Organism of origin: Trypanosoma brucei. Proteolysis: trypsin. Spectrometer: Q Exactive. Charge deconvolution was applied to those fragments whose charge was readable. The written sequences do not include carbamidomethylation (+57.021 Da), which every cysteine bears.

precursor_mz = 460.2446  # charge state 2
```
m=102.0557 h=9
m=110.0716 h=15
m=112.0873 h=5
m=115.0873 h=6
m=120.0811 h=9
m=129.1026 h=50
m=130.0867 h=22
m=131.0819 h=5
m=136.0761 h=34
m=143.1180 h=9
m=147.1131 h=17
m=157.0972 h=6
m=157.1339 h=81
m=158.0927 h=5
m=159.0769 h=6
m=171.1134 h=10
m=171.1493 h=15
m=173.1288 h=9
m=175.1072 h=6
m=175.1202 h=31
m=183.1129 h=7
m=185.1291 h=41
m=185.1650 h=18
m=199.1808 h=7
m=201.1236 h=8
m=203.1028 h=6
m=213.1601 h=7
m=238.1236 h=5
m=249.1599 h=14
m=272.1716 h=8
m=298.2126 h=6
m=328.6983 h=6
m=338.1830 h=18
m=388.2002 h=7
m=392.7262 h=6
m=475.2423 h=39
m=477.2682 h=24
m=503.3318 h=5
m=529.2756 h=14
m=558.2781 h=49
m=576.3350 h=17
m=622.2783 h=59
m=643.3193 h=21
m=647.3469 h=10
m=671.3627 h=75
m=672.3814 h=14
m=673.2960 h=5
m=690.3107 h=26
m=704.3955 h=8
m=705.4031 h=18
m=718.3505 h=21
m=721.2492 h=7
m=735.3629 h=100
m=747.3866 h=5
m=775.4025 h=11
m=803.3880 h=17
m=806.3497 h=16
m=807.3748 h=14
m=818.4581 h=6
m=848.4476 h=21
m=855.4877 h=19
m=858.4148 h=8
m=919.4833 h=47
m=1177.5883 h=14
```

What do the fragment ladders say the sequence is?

Precursor neutral mass is 918.475 Da (m/z 460.2446, charge state 2+).

From a start of water plus a proton (19.018), the y ions read from the C-terminal end:
y1 175.1202: +156.1024 = R
y2 338.1830: +163.0628 = Y
y3 475.2423: +137.0593 = H
y4 622.2783: +147.0360 = M(+15.99)
y5 735.3629: +113.0846 = L/I
y6 848.4476: +113.0847 = L/I
From the final y ion to the whole peptide (MH+): 71.03 = A

b series, N-terminal residue first, counted from a proton (1.007):
b2 185.1291: +184.1218 = maybe A + L/I; order not shown
b3 298.2126: +113.0835 = L/I

The match is the peptide ALIM[Oxidation]HYR. Its calculated mass is 918.475 Da. Note that the steps do not separate L from I.

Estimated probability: 99%
Assigned peaks: 110.0716 -> imm H | 112.0873 -> imm R-NH3 | 136.0761 -> imm Y | 157.1339 -> a2 | 158.0927 -> y1-NH3 | 175.1202 -> y1 | 185.1291 -> b2 | 298.2126 -> b3 | 338.1830 -> y2 | 475.2423 -> y3 | 558.2781 -> y4-CH4SO | 622.2783 -> y4 | 671.3627 -> y5-CH4SO | 735.3629 -> y5 | 848.4476 -> y6 | 919.4833 -> parent